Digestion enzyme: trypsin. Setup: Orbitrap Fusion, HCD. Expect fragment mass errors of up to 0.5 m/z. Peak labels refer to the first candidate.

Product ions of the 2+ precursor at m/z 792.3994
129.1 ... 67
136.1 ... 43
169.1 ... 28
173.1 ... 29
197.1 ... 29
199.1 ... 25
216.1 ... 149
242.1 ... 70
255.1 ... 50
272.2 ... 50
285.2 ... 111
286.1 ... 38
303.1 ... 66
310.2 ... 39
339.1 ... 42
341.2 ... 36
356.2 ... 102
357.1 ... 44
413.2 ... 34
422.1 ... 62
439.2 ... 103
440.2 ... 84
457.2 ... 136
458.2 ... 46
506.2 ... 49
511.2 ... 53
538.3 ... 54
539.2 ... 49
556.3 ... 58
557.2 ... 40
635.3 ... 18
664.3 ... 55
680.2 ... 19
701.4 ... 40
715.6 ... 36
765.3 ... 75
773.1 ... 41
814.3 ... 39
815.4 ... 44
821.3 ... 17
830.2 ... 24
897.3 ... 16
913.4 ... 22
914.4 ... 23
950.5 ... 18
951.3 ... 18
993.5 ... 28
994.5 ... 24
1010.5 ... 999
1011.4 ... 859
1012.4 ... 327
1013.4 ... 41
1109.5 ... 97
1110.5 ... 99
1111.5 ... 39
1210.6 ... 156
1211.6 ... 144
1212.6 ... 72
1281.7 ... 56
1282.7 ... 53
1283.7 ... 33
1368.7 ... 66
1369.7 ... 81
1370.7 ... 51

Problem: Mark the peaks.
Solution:
y2 272.2
y5 701.4
y6 814.3
y7 913.4
y8 1010.5
y9 1109.5
y10 1210.6
y11 1281.7
y12 1368.7
b2 216.1
b3 303.1
y2-NH3 255.1
y8-NH3 993.5
b2-NH3 199.1
b3-H2O 285.2
b4-H2O 356.2
b5-H2O 457.2
b6-H2O 556.3
immonium Y 136.1
y10 M+1 1211.6
y11 M+1 1282.7

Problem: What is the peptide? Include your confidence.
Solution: TNSATVPVLCYYPR
Match confidence: very strong, 99%

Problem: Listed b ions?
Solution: b2 and b3.

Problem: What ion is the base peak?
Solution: Ion: y8. m/z: 1010.5. Corresponds to the last 8 residues (PVLCYYPR), charge 1+.